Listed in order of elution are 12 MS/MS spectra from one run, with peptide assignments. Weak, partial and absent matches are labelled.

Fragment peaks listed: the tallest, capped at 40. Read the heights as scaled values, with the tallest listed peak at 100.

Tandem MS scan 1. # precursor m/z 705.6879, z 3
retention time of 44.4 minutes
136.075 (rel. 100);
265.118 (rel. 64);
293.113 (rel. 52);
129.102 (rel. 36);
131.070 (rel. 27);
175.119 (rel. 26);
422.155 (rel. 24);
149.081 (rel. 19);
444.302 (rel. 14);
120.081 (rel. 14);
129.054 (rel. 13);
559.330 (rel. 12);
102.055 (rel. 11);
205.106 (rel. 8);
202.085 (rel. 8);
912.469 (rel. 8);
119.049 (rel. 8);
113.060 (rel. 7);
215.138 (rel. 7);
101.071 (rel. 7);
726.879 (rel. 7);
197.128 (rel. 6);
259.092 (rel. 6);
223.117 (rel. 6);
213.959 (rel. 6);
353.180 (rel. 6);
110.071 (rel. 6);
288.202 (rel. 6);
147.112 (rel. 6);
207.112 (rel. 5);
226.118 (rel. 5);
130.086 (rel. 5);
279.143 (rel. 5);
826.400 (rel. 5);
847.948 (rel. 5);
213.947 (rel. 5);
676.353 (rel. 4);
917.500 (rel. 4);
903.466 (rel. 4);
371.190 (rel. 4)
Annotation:
y1: 175.119
y3: 444.302
y4: 559.330
y11++: 676.353
y12++: 726.879
b2: 293.113
b3: 422.155
y15-NH3++: 903.466
a2: 265.118
int(TL-H2O): 197.128
int(TL): 215.138
int(EE): 259.092
int(ELQ-H2O): 353.180
int(ELQ): 371.190
Q immonium: 101.071
E immonium: 102.055
H immonium: 110.071
Y immonium: 136.075
Peptide: YEELQTLAGK(+114.03)HGDDLRR (prob. 0.35)

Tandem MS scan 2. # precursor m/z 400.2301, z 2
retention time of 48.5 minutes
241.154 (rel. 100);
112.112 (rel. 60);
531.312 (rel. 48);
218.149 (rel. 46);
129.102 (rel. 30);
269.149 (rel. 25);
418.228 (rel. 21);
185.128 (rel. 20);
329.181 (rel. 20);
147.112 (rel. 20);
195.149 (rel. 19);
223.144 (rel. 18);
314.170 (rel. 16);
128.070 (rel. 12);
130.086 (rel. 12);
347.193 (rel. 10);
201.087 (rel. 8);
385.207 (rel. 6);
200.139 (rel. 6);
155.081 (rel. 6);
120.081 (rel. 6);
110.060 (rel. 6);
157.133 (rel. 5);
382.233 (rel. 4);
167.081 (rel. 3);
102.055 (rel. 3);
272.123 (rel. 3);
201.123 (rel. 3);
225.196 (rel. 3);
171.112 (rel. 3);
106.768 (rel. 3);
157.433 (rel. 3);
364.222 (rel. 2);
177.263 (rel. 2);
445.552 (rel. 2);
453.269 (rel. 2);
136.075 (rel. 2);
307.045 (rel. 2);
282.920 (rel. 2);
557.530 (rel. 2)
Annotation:
y1: 147.112
y2: 218.149
y3: 347.193
y4: 418.228
y5: 531.312
b2: 269.149
b3: 382.233
b4: 453.269
y1-H2O: 129.102
y1-NH3: 130.086
y2-H2O: 200.139
y2-NH3: 201.123
y3-H2O: 329.181
b3-H2O: 364.222
a1: 128.070
a2: 241.154
int(LA-CO): 157.133
int(LA): 185.128
int(AE): 201.087
int(AEA): 272.123
int(LAE): 314.170
int(LAEA): 385.207
E immonium: 102.055
Peptide: (+26.02)-EILAEAK (prob. 0.90)
Mods: an acetaldehyde adduct on the N-terminus
Monoisotopic mass: 798.4487 Da

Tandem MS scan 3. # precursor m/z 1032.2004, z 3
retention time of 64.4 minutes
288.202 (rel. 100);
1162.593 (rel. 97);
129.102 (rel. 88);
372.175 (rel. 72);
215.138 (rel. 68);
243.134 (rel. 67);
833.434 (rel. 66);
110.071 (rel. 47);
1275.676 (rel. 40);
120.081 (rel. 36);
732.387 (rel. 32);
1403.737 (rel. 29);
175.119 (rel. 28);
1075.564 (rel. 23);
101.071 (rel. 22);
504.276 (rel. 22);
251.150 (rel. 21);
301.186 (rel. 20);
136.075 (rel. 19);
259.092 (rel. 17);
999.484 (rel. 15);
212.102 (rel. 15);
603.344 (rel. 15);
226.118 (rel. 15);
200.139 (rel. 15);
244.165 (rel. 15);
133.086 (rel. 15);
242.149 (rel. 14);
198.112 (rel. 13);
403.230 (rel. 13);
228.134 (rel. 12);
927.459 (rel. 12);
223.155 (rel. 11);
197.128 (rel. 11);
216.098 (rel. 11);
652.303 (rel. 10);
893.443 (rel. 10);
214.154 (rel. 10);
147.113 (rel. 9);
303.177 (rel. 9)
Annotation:
y1: 175.119
y2: 288.202
y3: 403.230
y4: 504.276
y5: 603.344
y6: 732.387
y7: 833.434
y8: 1075.564
y9: 1162.593
y10: 1275.676
y11: 1403.737
b2: 243.134
b3: 372.175
a2: 215.138
int(LN-CO): 200.139
int(QI-CO): 214.154
int(NT): 216.098
int(LN): 228.134
int(QI): 242.149
int(EE): 259.092
Q immonium: 101.071
H immonium: 110.071
Peptide: IEELNTQVAVHSEQIQISK(+114.03)TEVTDLR (prob. 0.90)
Mods: glutarylation on K19
Monoisotopic mass: 3093.5830 Da
Source protein: Keratin, type I cytoskeletal 19 (Krt19, P19001)

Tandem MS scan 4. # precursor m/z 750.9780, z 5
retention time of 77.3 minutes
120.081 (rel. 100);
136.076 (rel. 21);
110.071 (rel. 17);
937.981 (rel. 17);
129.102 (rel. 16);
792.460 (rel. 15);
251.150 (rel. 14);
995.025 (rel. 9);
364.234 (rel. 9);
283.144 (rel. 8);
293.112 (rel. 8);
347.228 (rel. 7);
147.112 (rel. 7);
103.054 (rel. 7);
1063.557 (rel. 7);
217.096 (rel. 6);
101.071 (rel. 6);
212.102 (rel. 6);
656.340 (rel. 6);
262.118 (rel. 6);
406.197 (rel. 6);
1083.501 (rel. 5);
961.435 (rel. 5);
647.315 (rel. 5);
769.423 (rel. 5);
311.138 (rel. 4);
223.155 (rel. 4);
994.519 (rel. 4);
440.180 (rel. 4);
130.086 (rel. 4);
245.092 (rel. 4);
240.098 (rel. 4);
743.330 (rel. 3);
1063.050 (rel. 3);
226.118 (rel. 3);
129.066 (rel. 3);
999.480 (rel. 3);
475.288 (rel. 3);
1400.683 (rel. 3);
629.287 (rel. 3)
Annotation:
y1: 147.112
y3: 347.228
y4: 475.288
y7: 792.460
y16++: 937.981
y17++: 994.519
y18++: 1063.050
b2: 262.118
b5: 647.315
b8: 961.435
y1-H2O: 129.102
y1-NH3: 130.086
b2-NH3: 245.092
int(PN): 212.102
int(LH-CO): 223.155
int(LH): 251.150
int(FY-CO): 283.144
int(YE): 293.112
int(FY): 311.138
int(ILH): 364.234
int(YEI): 406.197
int(FYE): 440.180
Q immonium: 101.071
H immonium: 110.071
F immonium: 120.081
Y immonium: 136.076
y17++ isotope: 995.025
y18++ isotope: 1063.557
Peptide: FNKEQQN(+0.98)AFYEILHLPNLTEEQRN(+0.98)GFIQSLK (prob. 0.55) / FNKEQQ(+0.98)NAFYEILHLPNLTEEQRN(+0.98)GFIQSLK (prob. 0.20)
Same sequence; the site is what is uncertain.

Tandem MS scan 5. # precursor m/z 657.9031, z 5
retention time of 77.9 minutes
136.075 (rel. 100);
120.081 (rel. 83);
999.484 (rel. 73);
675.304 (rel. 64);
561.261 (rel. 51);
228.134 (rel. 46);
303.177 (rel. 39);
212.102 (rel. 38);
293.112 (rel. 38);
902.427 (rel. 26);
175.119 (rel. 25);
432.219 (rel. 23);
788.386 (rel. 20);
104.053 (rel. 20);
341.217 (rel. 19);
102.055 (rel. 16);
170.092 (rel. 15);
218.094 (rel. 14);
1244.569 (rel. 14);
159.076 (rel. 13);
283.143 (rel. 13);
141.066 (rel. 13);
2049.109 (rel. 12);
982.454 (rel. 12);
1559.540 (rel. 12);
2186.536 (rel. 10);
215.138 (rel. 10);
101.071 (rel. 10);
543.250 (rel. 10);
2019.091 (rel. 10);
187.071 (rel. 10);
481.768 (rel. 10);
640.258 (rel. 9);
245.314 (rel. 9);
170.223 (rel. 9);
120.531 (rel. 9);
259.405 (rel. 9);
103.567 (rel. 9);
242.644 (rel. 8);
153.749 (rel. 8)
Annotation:
y1: 175.119
y2: 303.177
y3: 432.219
y4: 561.261
y5: 675.304
y6: 788.386
y7: 902.427
y8: 999.484
y10: 1244.569
b2: 187.071
y4-H2O: 543.250
y8-NH3: 982.454
a2: 159.076
int(PN): 212.102
int(LN): 228.134
int(YE): 293.112
int(ILN): 341.217
Q immonium: 101.071
E immonium: 102.055
M immonium: 104.053
F immonium: 120.081
Y immonium: 136.075
Peptide: ADNN(+0.98)FNKEQQNAFYEILNMPNLNEEQR with an M+1 precursor (prob. 0.25) / ADN(+0.98)NFNKEQQNAFYEILNMPNLNEEQR with an M+1 precursor (prob. 0.25)

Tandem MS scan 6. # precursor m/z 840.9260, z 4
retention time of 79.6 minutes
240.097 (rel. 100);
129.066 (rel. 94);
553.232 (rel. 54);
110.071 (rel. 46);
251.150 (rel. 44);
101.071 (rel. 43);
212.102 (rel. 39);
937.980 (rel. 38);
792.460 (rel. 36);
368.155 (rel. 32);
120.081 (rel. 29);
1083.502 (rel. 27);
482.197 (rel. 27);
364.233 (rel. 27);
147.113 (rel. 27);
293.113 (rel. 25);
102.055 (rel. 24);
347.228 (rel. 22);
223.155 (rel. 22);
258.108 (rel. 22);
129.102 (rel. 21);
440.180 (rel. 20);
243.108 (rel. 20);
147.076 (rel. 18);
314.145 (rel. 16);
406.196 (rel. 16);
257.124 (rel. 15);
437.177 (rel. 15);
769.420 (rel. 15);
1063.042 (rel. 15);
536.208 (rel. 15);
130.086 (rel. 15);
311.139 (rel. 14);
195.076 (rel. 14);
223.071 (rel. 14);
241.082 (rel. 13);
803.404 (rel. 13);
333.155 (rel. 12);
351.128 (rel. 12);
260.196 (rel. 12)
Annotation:
y1: 147.113
y2: 260.196
y3: 347.228
y7: 792.460
y16++: 937.980
b2: 258.108
y1-H2O: 129.102
y1-NH3: 130.086
b2-H2O: 240.097
b2-NH3: 241.082
b3-H2O: 368.155
b4-H2O: 482.197
b5-H2O: 553.232
a1: 102.055
int(PN): 212.102
int(LH-CO): 223.155
int(QN): 243.108
int(LH): 251.150
int(QQ): 257.124
int(YE): 293.113
int(FY): 311.139
int(QNA): 314.145
int(NAF): 333.155
int(ILH): 364.233
int(YEI): 406.196
int(FYE): 440.180
Q immonium: 101.071
H immonium: 110.071
F immonium: 120.081
Peptide: EQQNAFYEILHLPNLTEEQRN(+0.98)GFIQSLK (prob. 0.75) / EQQNAFYEILHLPN(+0.98)LTEEQRNGFIQSLK (prob. 0.05)
Same sequence; the site is what is uncertain.

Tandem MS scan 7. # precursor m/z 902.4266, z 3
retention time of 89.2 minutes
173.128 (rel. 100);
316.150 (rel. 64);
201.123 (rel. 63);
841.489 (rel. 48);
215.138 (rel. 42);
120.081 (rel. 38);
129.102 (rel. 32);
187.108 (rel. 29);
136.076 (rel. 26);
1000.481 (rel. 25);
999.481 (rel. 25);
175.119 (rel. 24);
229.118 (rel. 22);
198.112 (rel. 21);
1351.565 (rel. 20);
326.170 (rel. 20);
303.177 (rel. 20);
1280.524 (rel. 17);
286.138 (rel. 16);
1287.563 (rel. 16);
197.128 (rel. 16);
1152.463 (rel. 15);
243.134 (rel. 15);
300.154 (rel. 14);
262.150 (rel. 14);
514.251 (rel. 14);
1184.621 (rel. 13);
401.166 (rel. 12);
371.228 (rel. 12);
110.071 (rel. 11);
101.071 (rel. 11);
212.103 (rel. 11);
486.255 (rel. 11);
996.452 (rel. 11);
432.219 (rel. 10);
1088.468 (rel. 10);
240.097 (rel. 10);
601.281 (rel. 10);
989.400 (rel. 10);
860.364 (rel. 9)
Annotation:
y1: 175.119
y2: 262.150
y7: 860.364
y8: 989.400
y9: 1152.463
y10: 1280.524
y11: 1351.565
y16++: 996.452
b2: 201.123
b3: 316.150
b6: 601.281
y9-CH4SO: 1088.468
y11-CH4SO: 1287.563
a2: 173.128
int(LD): 229.118
int(LDG): 286.138
int(IAD): 300.154
int(DLDG): 401.166
Q immonium: 101.071
H immonium: 110.071
Y immonium: 136.076
Peptide: SLDLDGIIADVK(+114.03)AQYEEM(+15.99)ANHSR (prob. 0.80)

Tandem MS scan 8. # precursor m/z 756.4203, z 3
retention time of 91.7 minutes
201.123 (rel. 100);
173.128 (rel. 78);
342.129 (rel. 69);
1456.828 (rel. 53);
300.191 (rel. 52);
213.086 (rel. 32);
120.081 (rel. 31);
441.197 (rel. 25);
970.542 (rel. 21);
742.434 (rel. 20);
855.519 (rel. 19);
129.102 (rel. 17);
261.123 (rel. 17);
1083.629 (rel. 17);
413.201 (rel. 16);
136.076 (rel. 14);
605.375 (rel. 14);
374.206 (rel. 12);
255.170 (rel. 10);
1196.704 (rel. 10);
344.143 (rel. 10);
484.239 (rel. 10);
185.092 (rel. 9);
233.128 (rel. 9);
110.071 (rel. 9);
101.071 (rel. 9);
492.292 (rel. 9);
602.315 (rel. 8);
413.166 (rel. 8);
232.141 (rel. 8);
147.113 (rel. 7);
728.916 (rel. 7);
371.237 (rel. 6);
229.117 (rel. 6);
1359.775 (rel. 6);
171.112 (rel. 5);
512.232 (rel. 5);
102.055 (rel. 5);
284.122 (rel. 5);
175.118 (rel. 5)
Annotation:
y1: 175.118
y2: 232.141
y4: 492.292
y5: 605.375
y6: 742.434
y7: 855.519
y8: 970.542
y9: 1083.629
y10: 1196.704
y11: 1359.775
y12: 1456.828
y12++: 728.916
b2: 201.123
b3: 300.191
a2: 173.128
int(VA): 171.112
int(PD-CO): 185.092
int(PD): 213.086
int(EV): 229.117
int(PY-CO): 233.128
int(PY): 261.123
int(APD): 284.122
int(PDE): 342.129
int(DEV): 344.143
int(PYL): 374.206
int(APDE): 413.166
int(PDEV): 441.197
int(PYLLD): 602.315
E immonium: 102.055
H immonium: 110.071
F immonium: 120.081
Y immonium: 136.076
Peptide: SLVAPDEVPYLLDLHLFLGR (prob. 0.99)
Mods: none
Monoisotopic mass: 2266.2362 Da
Source protein: ATP-dependent RNA helicase DDX54 (Ddx54, Q8K4L0)

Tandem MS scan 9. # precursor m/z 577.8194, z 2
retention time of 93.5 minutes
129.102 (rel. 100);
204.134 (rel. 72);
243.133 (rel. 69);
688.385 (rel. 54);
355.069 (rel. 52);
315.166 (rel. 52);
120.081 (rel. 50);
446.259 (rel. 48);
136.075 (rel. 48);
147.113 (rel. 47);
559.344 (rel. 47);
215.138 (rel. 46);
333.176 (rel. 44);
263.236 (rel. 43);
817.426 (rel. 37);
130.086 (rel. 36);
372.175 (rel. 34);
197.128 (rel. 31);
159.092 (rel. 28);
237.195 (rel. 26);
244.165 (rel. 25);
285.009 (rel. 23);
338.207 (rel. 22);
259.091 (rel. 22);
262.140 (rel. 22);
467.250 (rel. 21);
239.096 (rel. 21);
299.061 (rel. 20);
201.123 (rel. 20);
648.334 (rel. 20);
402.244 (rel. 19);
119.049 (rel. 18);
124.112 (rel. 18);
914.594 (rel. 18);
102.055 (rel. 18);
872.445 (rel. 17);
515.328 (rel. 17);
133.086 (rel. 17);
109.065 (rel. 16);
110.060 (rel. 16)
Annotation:
y1: 147.113
y2: 204.134
y3: 333.176
y4: 446.259
y5: 559.344
y6: 688.385
y7: 817.426
b3: 338.207
b4: 467.250
y1-H2O: 129.102
y1-NH3: 130.086
y3-H2O: 315.166
a2: 197.128
int(LEE): 372.175
E immonium: 102.055
Peptide: E(-18.01)LLEELLEGK (prob. 0.30) / ELLE(-18.01)ELLEGK (prob. 0.20)
Same sequence; the site is what is uncertain.

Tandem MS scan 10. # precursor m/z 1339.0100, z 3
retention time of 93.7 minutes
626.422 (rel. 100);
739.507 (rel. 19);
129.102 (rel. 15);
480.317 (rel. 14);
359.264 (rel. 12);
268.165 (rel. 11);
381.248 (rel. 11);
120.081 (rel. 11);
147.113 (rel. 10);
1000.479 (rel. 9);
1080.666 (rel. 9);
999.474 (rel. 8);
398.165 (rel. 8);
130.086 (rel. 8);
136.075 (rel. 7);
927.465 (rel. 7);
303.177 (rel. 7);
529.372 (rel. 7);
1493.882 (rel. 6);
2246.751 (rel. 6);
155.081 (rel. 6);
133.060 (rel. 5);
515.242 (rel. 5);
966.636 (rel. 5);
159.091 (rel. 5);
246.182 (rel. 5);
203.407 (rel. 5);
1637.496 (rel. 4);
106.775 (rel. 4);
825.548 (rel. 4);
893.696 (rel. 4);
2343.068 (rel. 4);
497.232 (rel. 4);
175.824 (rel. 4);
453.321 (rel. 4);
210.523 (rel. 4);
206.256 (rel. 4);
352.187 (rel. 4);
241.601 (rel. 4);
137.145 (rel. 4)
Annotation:
y1: 147.113
y2: 246.182
y3: 359.264
y5: 529.372
y6: 626.422
y7: 739.507
y9: 966.636
y10: 1080.666
y13: 1493.882
b6: 515.242
y1-H2O: 129.102
y1-NH3: 130.086
b5-H2O: 398.165
b6-H2O: 497.232
int(PG): 155.081
int(LPG): 268.165
int(LLPG): 381.248
int(PGLLV): 480.317
F immonium: 120.081
W immonium: 159.091
Peptide: SN(+0.98)GGVVSLSVEHSEVSSAFATEEQSWNLNNLLPGLLVK with an M+2 precursor (prob. 0.90)
Mods: deamidation on N2
Monoisotopic mass: 4012.0066 Da
Source protein: Protein RRP5 homolog (Pdcd11, Q6NS46)

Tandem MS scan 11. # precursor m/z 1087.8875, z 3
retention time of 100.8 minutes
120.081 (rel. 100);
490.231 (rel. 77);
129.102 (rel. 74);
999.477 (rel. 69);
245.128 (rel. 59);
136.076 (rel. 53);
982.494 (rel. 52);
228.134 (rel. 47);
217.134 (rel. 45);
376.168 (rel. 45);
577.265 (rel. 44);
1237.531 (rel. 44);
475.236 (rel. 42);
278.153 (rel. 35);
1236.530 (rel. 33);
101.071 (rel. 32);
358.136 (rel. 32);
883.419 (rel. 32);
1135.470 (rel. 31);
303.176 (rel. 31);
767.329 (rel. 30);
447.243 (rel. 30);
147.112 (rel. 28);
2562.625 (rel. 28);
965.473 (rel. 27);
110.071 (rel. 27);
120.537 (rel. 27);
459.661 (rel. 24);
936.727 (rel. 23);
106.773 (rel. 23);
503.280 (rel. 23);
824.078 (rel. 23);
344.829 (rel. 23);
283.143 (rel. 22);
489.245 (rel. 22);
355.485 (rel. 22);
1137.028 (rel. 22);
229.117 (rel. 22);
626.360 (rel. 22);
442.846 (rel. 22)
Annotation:
y1: 147.112
y2: 278.153
y4: 490.231
y5: 577.265
y11: 1236.530
b3: 358.136
b8: 883.419
b9: 982.494
y1-H2O: 129.102
b7-NH3: 767.329
b9-NH3: 965.473
int(PFM): 376.168
int(PFMV): 475.236
Q immonium: 101.071
F immonium: 120.081
y11 isotope: 1237.531
Peptide: NDQLANQVVVQLLPFMVITSNDIESPDMK with an M+3 precursor (prob. 0.70) / NDQLANQVVVQLLPFMVITSN(+0.98)DIESPDMK with an M+2 precursor (prob. 0.15)
Either deamidation, or the instrument picked a heavier isotope.
Source protein: HEAT repeat-containing protein 1 (Heatr1, G3X9B1)

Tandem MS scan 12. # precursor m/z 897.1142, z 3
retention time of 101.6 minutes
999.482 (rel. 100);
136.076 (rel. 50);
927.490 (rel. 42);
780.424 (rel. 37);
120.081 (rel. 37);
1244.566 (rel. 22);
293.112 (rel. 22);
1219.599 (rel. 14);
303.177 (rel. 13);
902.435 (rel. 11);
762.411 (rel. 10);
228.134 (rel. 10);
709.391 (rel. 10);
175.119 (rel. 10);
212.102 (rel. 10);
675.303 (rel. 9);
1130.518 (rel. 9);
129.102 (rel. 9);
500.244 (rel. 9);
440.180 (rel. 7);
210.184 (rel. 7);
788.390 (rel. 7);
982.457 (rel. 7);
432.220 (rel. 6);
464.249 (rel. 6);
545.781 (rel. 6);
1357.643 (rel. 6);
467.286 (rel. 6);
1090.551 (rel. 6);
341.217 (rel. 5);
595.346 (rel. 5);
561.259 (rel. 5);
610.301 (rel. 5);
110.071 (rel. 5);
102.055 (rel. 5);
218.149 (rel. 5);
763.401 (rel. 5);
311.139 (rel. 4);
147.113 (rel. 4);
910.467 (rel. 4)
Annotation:
y1: 175.119
y2: 303.177
y3: 432.220
y9: 1130.518
y10: 1244.566
y11: 1357.643
b9: 1090.551
b9++: 545.781
b10: 1219.599
b10++: 610.301
b13++: 780.424
int(IN): 228.134
int(EY): 293.112
int(YF): 311.139
int(IIN): 341.217
int(EYF): 440.180
E immonium: 102.055
F immonium: 120.081
Y immonium: 136.076
Peptide: FQ(+0.98)GRTVTIWEIINSEYFTAEQR (prob. 0.80)

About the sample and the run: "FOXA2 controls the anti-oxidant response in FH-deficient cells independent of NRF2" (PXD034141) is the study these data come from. The sample derives from Mus musculus. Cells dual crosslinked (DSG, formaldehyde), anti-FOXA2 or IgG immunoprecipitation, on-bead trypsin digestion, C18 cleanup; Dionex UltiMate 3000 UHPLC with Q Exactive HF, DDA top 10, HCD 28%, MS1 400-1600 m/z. Experimental condition: strain: Fh1fl/fl cell line; material: cells; genotype: wild type (Fh1 floxed); time: 48 hours culture; extract: RIME immunoprecipitation, on-bead tryptic digest. Proteins were digested with trypsin. Fragmentation by HCD; spectra measured on Q Exactive HF.